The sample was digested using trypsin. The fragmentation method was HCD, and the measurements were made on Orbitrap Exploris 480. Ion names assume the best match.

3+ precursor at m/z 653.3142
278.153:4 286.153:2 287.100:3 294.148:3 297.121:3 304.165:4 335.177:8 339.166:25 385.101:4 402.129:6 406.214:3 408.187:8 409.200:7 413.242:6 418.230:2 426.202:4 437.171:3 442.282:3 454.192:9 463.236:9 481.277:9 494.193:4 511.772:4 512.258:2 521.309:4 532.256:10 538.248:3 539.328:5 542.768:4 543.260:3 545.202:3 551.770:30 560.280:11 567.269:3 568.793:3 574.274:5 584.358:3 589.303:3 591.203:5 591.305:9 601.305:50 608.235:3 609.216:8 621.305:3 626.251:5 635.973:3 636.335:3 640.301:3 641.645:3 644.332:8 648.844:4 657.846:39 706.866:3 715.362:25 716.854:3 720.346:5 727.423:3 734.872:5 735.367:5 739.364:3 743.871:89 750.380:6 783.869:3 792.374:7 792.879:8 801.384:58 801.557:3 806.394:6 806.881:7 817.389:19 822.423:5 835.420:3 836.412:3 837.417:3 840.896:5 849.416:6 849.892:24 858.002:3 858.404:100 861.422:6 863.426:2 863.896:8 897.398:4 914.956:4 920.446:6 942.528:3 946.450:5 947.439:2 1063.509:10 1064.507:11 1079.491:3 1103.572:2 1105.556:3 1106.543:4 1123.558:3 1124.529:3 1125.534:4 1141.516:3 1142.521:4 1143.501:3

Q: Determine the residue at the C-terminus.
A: That is lysine (K).

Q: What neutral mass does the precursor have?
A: By the relation M = (m/z − 1.00728) × 3, M is 1956.921 Da.

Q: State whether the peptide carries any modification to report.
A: No reportable modification.

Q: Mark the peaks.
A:
- y2 +MK, 278.153
- y3 +G, 335.177
- y4 +A, 406.214
- y5 +G, 463.236
- y8 +PEQ, 817.389
- y8(2+), 409.200
- y10(2+) +RE, 551.770
- y11(2+) +V, 601.305
- y12(2+) +I, 657.846
- y13(2+) +D, 715.362
- y14(2+) +G, 743.871
- y15(2+) +D, 801.384
- y16(2+) +N, 858.404
- y17(2+) +L, 914.956
- b16(2+), 840.896
- y6-17, 574.274
- y10-18(2+), 542.768
- y10-17(2+), 543.260
- y12-18(2+), 648.844
- y14-18(2+), 734.872
- y15-18(2+), 792.374
- y15-17(2+), 792.879
- y16-17(2+), 849.892
- b3-18, 339.166
- b4-18, 454.192
- b6-18, 626.251
- b10-17, 1124.529
- int(RE), 286.153
- int(NDG), 287.100
- int(NDGD), 402.129
- y14-18(2+) iso1, 735.367

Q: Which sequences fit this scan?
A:
#1 ELNDGDIVREPEQGAGMK: 99%

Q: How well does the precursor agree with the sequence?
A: Computed m/z 653.3143, giving -0.2 ppm error.

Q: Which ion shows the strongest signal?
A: m/z 858.404 = y16(2+); the last 16 residues (NDGDIVREPEQGAGMK), charge 2+.

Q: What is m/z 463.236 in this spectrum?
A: The m/z 463.236 peak is y5, meaning the last 5 residues (GAGMK), charge 1+.

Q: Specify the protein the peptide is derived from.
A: Efflux transporter, RND family, MFP subunit (MXAN_4175, Q1D4S3), residues 397 to 414.